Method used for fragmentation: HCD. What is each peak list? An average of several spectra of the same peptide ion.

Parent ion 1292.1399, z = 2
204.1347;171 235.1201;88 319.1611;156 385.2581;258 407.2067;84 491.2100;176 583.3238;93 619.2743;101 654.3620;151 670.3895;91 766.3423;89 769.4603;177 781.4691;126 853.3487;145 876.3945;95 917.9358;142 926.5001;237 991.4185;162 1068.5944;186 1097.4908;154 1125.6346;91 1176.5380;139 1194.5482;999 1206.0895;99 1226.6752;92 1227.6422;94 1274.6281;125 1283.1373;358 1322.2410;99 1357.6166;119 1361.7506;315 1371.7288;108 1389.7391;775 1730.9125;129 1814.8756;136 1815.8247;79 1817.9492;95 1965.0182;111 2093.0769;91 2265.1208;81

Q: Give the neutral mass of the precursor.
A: That works out to 2582.265 Da: (m/z − 1.00728) × 2.

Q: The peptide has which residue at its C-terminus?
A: K, that is, lysine.

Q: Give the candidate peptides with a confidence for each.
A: ERGTLLVGLEGTYPPFSFQGDDGK
ID confidence: 99%

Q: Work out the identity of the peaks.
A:
| m/z | ion |
|---|---|
| 204.1347 | y2+ |
| 319.1611 | y3+ |
| 491.2100 | y5+ |
| 619.2743 | y6+ |
| 670.3895 | b6+ |
| 766.3423 | y7+ |
| 769.4603 | b7+ |
| 1068.5944 | b10+ |
| 1097.4908 | y10+ |
| 1125.6346 | b11+ |
| 1176.5380 | y11-H2O+ |
| 1194.5482 | y11+ |
| 1226.6752 | b12+ |
| 1283.1373 | p-H2O++ |
| 1357.6166 | y12+ |
| 1361.7506 | a13+ |
| 1371.7288 | b13-H2O+ |
| 1389.7391 | b13+ |
| 1730.9125 | b16+ |
| 1817.9492 | b17+ |
| 1965.0182 | b18+ |
| 2093.0769 | b19+ |
| 2265.1208 | b21+ |

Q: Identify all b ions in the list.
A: b6, b7, b10, b11, b12, b13, b16, b17, b18, b19 and b21.

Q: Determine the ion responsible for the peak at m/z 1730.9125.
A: What appears at m/z 1730.9125 is b16+, namely the first 16 residues (ERGTLLVGLEGTYPPF), charge 1+.

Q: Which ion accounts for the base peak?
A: m/z 1194.5482 is labelled y11+, which refers to the last 11 residues (PPFSFQGDDGK), charge 1+.